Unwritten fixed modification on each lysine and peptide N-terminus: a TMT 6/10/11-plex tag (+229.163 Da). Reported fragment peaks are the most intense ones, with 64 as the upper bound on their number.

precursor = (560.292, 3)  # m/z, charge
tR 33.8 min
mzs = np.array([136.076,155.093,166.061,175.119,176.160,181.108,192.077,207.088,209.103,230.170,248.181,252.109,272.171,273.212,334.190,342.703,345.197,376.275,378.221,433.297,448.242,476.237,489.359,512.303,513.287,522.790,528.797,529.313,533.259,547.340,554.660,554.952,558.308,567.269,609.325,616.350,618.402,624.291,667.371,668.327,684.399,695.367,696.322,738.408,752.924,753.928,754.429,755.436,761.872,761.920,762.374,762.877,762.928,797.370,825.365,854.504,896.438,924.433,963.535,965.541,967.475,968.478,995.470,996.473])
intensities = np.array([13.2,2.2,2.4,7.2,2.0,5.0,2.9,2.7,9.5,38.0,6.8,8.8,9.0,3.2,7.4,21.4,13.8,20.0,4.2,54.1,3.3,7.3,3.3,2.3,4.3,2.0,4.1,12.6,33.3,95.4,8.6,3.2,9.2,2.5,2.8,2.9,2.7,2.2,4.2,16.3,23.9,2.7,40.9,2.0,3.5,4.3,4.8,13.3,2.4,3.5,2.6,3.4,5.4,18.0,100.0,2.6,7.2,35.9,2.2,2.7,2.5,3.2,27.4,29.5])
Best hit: DMGYEVAHNGK
Estimated confidence: near certain
Monoisotopic mass: 1677.8550 Da | Matched intensity: 83% | Bonds covered: 10 of 10 | Protein match: protein-serine/threonine phosphatase (PpD3, Q9VH81) | Residues: 453-463 | Measured neutral mass: 1677.854 Da | Residues whose order the peaks leave open: none
Explained peaks: 136.076: immonium Y, 181.108: AH-CO internal, 209.103: AH internal, 230.170: whole tag, 252.109: HN internal, 334.190: y4-NH3++, 342.703: y4++, 345.197: b1, 376.275: y1, 378.221: y5++, 433.297: y2, 448.242: a2, 476.237: b2, 533.259: b3, 547.340: y3, 667.371: y4-NH3, 668.327: a4, 684.399: y4, 696.322: b4, 738.408: y5-NH3, 755.436: y5, 797.370: a5, 825.365: b5, 854.504: y6, 896.438: a6, 924.433: b6, 965.541: y7-H2O, 967.475: a7, 995.470: b7, 996.473: b7 isotope

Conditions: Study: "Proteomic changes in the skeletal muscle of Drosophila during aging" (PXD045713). Sample origin: Drosophila melanogaster. Recorded for this sample: run type: fraction series; strain: w1118; material: thorax (skeletal muscle), male; mixed conditions: age 1 week and 8 weeks; fraction: 10. Proteolysis was carried out with trypsin. Precursors were fragmented using HCD; instrument: Orbitrap Fusion.